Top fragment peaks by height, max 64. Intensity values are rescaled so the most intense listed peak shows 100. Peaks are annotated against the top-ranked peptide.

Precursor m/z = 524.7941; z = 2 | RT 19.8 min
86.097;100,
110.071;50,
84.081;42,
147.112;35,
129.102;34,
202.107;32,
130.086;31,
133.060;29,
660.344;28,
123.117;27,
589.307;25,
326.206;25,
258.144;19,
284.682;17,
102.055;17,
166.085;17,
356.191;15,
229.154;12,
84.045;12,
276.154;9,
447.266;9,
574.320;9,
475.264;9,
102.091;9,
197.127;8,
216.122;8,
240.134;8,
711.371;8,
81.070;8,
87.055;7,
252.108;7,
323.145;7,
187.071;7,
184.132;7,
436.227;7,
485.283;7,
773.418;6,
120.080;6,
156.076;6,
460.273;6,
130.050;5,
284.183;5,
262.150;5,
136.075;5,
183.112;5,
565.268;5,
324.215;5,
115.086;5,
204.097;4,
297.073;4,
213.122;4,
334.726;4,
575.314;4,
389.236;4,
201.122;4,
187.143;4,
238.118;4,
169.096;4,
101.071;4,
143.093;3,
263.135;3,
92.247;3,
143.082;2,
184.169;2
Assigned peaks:
mz,ion
84.045,a1+
84.081,immonium K-NH3
86.097,immonium L/I
87.055,immonium N
101.071,immonium Q
102.055,immonium E
110.071,immonium H
129.102,y1-H2O+
130.086,y1-NH3+
147.112,y1+
197.127,a2+
252.108,internal HN
258.144,y2-H2O+
276.154,y2+
323.145,internal HNA
356.191,y6++
389.236,y3+
436.227,internal LHNA
447.266,a4+
460.273,y4+
475.264,b4+
574.320,y5+
589.307,b5+
660.344,b6+
711.371,y6+
773.418,b7+
Match: (pyro)-QLLHNALEK [99%]
Formula: C47H77N13O14
Monoisotopic mass: 1047.5713 Da
Intensity explained: 62%
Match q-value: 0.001
Observed mass: 1047.574 Da
Residues the ladder does not order: Q1-L3

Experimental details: The digesting enzyme was trypsin. Fragmentation = HCD.